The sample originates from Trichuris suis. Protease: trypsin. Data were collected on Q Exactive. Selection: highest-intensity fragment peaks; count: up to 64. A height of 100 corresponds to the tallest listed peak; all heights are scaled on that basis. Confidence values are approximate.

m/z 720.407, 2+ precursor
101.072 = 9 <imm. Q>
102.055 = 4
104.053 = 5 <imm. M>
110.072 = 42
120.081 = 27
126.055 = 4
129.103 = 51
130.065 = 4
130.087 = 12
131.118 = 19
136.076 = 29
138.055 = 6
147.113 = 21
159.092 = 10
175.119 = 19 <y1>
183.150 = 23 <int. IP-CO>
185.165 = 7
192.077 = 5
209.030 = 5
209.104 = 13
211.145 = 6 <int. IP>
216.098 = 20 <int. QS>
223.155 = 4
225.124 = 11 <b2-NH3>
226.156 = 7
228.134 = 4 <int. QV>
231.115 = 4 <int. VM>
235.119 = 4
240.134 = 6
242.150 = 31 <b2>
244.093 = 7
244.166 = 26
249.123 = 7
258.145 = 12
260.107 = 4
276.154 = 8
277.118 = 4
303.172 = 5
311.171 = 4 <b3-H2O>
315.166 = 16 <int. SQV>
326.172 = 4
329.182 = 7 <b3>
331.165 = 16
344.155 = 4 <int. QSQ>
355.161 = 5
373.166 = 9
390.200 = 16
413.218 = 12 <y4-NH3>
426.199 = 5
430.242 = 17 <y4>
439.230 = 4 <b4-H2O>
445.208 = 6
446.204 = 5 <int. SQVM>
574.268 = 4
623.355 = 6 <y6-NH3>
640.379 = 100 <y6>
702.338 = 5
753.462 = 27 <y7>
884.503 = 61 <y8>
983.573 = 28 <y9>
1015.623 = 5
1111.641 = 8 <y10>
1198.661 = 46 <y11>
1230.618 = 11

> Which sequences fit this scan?
LQSQVMIPLPASR
How sure: 99%

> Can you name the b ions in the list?
b2 and b3.

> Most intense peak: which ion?
m/z 640.379 is assigned as y6, that is, the last 6 residues (PLPASR), charge 1+.

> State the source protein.
Lipoyl-binding domain-containing protein (M514_17629, A0A085NLD3), residues 213 to 225.

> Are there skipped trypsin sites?
There are none.